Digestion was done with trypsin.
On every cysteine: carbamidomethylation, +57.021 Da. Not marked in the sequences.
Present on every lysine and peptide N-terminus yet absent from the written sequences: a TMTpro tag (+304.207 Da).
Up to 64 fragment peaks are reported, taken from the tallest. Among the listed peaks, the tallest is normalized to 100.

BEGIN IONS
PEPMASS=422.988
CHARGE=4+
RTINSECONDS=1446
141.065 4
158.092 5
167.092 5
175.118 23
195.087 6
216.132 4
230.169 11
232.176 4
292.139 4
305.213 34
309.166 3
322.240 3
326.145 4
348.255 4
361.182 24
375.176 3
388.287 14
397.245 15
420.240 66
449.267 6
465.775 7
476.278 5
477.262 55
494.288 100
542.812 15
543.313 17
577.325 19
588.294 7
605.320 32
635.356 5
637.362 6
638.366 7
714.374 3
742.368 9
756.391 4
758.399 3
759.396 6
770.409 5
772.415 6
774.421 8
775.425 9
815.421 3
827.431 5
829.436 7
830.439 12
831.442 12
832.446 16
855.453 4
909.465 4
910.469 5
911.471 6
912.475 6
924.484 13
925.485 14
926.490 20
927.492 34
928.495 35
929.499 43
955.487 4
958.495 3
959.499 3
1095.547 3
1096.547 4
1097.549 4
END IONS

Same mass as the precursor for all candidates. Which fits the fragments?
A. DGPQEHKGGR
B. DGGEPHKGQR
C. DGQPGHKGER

Select C (DGQPGHKGER). The matched b and y ions number 5 for A, 4 for B and 11 for C.

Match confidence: 99%
Assigned peaks:
* 494.288 = y6(2+)
* 420.240 = b1
* 477.262 = b2
* 305.213 = cleaved tag
* 605.320 = b3
* 361.182 = y3
* 175.118 = y1
* 577.325 = a3
* 543.313 = y7(2+) iso1
* 542.812 = y7(2+)
* 397.245 = y4(2+)
* 742.368 = b5-NH3
* 588.294 = b3-NH3
* 465.775 = y5(2+)
* 195.087 = internal GH
* 449.267 = a2
* 759.396 = b5
* 158.092 = y1-NH3
* 635.356 = y9(2+)
* 167.092 = internal GH-CO
* 292.139 = internal PGH